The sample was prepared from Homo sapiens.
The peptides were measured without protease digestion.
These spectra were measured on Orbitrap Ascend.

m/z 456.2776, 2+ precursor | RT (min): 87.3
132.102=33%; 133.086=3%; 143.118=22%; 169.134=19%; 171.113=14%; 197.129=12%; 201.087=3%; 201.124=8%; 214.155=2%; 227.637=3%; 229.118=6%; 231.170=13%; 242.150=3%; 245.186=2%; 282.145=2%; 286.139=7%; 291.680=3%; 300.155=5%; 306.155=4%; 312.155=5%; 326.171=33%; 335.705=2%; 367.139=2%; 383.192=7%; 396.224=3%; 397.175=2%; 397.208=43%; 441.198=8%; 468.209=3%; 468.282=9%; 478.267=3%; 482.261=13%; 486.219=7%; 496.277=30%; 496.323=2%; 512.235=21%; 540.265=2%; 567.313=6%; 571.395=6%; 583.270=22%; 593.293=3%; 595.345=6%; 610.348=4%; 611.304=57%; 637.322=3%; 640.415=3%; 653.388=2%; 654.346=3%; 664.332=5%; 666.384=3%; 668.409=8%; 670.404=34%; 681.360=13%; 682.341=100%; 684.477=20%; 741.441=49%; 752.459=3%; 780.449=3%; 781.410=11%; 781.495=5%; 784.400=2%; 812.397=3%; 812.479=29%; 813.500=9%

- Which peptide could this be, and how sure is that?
  VAAPRWVL [99%]

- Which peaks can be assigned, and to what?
  y1 +L at 132.102, y2 +V at 231.170, y5 +PRW at 670.404, y5²⁺ at 335.705, y6 +A at 741.441, y7 +A at 812.479, b2 +VA at 171.113, b3 +A at 242.150, b7 at 780.449, a2 at 143.118, a3 at 214.155, a7 at 752.459

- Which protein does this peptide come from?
  Immunoglobulin heavy variable 4-4 (IGHV4-4, A0A075B6R2), residues 11 to 18; the same sequence is also encoded elsewhere (other genes: 9).

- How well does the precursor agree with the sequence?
  Theoretical m/z = 456.2767, thus error = +1.9 ppm.

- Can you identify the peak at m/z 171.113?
  Peak m/z 171.113 -> b2: the first 2 residues (VA), charge 1+.

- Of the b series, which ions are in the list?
  b2, b3 and b7.